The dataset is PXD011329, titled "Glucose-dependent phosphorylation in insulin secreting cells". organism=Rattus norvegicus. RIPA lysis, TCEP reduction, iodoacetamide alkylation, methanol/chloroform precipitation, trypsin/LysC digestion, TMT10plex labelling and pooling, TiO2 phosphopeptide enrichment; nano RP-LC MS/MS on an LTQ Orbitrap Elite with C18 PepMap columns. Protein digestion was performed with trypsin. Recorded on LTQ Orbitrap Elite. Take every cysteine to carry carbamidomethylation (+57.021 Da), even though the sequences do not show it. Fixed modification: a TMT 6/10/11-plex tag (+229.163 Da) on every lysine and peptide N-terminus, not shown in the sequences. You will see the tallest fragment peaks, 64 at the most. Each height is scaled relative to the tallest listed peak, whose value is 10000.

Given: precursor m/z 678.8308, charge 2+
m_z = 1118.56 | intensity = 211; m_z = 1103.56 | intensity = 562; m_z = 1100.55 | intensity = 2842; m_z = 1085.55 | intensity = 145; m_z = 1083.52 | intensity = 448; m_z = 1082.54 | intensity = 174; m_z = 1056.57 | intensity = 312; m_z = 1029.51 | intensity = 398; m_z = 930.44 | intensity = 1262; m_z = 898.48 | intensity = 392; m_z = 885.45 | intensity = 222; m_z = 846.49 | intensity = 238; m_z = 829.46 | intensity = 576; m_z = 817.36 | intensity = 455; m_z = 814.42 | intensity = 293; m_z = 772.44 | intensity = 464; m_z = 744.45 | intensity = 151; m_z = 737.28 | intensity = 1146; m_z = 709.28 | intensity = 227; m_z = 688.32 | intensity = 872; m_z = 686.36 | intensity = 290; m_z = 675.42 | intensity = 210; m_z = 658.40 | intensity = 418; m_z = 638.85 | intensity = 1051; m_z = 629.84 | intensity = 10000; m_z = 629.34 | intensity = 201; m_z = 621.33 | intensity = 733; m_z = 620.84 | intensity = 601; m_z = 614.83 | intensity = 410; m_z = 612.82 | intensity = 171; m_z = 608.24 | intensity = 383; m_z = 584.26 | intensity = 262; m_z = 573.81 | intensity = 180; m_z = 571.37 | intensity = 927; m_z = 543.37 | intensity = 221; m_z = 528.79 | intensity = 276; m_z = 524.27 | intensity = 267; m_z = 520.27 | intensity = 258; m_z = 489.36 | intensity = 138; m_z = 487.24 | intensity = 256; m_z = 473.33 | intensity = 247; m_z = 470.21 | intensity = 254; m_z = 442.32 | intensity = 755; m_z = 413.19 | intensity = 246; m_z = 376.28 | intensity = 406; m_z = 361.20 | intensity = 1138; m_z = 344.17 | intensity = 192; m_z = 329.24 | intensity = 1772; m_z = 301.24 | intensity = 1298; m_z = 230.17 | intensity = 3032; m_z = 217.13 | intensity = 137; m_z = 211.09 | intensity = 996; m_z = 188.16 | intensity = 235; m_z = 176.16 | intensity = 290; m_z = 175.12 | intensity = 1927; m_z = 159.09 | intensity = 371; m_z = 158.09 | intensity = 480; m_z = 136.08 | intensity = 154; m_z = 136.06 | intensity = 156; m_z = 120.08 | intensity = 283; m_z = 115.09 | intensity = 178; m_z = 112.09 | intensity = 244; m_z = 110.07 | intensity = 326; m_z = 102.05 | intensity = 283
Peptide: VLESNGS[Phospho]WR (0.99)
Modifications: phosphorylation on S7
Mass error: +2.4 ppm
Explained intensity: 62%
Precursor neutral mass: 1355.647 Da
Order not fixed by the main ion series: none
Interpreted peaks:
m/z 102.05: imm. E
m/z 112.09: imm. R-NH3
m/z 158.09: y1-NH3
m/z 159.09: imm. W
m/z 175.12: y1
m/z 230.17: whole tag
m/z 301.24: a1
m/z 329.24: b1
m/z 344.17: y2-NH3
m/z 361.20: y2
m/z 442.32: b2
m/z 487.24: y4-H3PO4
m/z 543.37: a3
m/z 571.37: b3
m/z 629.84: prec-H3PO4^2
m/z 658.40: b4
m/z 688.32: y6-H3PO4
m/z 744.45: a5
m/z 772.44: b5
m/z 817.36: y7-H3PO4
m/z 829.46: b6
m/z 898.48: b7-H3PO4
m/z 930.44: y8-H3PO4